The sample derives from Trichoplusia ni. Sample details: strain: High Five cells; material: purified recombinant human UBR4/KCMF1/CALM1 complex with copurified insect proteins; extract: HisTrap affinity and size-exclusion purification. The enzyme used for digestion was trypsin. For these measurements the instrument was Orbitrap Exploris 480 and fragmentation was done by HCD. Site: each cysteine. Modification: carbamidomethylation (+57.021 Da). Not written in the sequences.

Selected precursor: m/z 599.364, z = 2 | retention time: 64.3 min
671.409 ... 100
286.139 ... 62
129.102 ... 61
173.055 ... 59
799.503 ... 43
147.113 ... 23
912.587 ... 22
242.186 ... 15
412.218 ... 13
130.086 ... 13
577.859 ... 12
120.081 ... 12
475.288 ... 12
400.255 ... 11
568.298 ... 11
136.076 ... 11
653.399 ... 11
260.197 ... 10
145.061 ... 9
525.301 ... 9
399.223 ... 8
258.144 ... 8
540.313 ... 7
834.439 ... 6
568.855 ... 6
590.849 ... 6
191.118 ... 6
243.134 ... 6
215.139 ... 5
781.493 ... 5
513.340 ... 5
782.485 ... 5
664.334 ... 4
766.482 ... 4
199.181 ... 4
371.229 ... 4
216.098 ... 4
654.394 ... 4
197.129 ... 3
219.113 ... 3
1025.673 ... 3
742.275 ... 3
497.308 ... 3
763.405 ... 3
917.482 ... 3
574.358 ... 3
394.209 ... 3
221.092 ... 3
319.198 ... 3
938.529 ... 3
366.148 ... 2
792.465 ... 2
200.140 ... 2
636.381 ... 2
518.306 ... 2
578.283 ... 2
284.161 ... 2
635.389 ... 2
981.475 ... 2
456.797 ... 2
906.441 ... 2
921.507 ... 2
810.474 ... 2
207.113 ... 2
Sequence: (carb)-EIIKPVSQIK
Conf.: 90%
Calculated mass: 1196.7129 Da; Backbone bonds with an ion: 9 of 9; Taxon: Trichoplusia ni
Fragment ions: {"671.409": "y6", "286.139": "b2", "129.102": "y1-H2O", "173.055": "b1", "799.503": "y7", "147.113": "y1", "912.587": "y8", "242.186": "y2-H2O", "412.218": "internal PVSQ", "130.086": "y1-NH3", "475.288": "y4", "400.255": "y7^2+", "653.399": "y6-H2O", "260.197": "y2", "145.061": "a1", "525.301": "internal PVSQI", "399.223": "b3", "258.144": "a2", "590.849": "precursor-NH3^2+", "781.493": "y7-H2O", "513.340": "y9^2+", "371.229": "a3", "216.098": "internal SQ", "197.129": "internal PV", "1025.673": "y9", "574.358": "y5", "938.529": "b8", "792.465": "b7-H2O", "284.161": "internal PVS", "456.797": "y8^2+", "921.507": "b8-NH3", "810.474": "b7"}